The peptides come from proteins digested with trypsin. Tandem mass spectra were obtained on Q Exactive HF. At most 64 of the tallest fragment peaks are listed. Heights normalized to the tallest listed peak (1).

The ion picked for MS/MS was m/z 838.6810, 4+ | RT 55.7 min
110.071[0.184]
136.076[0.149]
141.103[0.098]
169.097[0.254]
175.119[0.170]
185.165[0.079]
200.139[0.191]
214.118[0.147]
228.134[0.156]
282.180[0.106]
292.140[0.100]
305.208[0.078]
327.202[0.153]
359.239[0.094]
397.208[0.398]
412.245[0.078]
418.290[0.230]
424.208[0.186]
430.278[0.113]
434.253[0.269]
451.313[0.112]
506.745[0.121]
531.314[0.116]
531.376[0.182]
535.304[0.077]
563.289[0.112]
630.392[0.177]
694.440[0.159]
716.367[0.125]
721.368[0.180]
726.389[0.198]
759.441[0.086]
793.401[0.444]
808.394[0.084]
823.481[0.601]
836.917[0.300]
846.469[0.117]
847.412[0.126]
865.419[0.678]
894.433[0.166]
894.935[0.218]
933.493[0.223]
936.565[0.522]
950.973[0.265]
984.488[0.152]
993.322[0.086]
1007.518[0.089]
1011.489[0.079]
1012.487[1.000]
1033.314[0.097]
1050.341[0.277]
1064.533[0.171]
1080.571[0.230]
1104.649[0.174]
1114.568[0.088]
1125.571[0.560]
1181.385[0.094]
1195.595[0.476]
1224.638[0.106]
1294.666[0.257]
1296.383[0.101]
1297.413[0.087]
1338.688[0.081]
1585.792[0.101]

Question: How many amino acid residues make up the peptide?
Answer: 29 amino acid residues.

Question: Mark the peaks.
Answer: 175.119 (y1) | 359.239 (y3) | 430.278 (y4) | 630.392 (y6) | 759.441 (y7) | 846.469 (y8) | 933.493 (y9) | 1080.571 (y10) | 1195.595 (y11) | 1294.666 (y12) | 716.367 (y13(2+)) | 1585.792 (y15) | 793.401 (y15(2+)) | 836.917 (y16(2+)) | 894.433 (y17(2+)) | 950.973 (y18(2+)) | 1007.518 (y19(2+)) | 1064.533 (y20(2+)) | 434.253 (b1) | 535.304 (b2) | 721.368 (b4) | 808.394 (b5) | 865.419 (b6) | 1012.487 (b7) | 1125.571 (b8) | 1224.638 (b9) | 1338.688 (b10) | 847.412 (b6-H2O) | 984.488 (a7) | 200.139 (internal NL-CO) | 214.118 (internal VN) | 228.134 (internal NL) | 292.140 (internal PGH) | 327.202 (internal LVN) | 110.071 (imm(H)) | 894.935 (y17(2+) iso1)

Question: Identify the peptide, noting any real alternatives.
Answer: (itraq8)-ETGESGFLVNLIDSPGHVDFSSEVTAALR, secure, 99%

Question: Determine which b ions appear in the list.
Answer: b1, b2, b4, b5, b6, b7, b8, b9 and b10.

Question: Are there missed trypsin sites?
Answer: Zero missed sites.